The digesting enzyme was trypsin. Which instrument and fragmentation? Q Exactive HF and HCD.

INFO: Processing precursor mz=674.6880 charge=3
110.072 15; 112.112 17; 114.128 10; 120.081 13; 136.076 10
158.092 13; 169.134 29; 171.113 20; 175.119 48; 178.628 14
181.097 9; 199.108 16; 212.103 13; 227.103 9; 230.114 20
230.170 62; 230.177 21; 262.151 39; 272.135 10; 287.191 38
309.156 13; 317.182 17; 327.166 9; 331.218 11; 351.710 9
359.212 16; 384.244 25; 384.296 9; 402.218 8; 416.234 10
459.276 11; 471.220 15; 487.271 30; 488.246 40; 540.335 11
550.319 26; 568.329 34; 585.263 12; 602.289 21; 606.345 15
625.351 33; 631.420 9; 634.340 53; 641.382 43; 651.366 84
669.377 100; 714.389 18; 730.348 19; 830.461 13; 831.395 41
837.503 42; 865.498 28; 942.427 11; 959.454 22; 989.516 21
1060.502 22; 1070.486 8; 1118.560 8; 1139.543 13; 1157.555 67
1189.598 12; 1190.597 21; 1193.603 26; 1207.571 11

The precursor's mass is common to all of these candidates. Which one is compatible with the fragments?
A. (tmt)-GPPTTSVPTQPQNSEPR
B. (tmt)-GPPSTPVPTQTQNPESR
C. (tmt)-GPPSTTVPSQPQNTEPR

(B)

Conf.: 0.99
Annotation:
175.12,y1
262.15,y2
488.25,y4
602.29,y5
730.35,y6
831.40,y7
959.45,y8
1060.50,y9
1157.56,y10
287.19,b1
384.24,b2
568.33,b4
669.38,b5
865.50,b7
158.09,y1-NH3
471.22,y4-NH3
585.26,y5-NH3
942.43,y8-NH3
1139.54,y10-H2O
550.32,b4-H2O
651.37,b5-H2O
540.34,a4
641.38,a5
837.50,a7
171.11,internal TP-CO
181.10,internal TP-H2O
199.11,internal TP
212.10,internal NP
227.10,internal PE
230.11,internal TQ
309.16,internal PTQ-H2O
327.17,internal PTQ
230.17,intact tag
Likely interfering peptide: (tmt)-EGAFPVTQNR (2+), giving b2 416.23, b3 487.27, b4 634.34, y6 714.39, b6 830.46, y9 989.52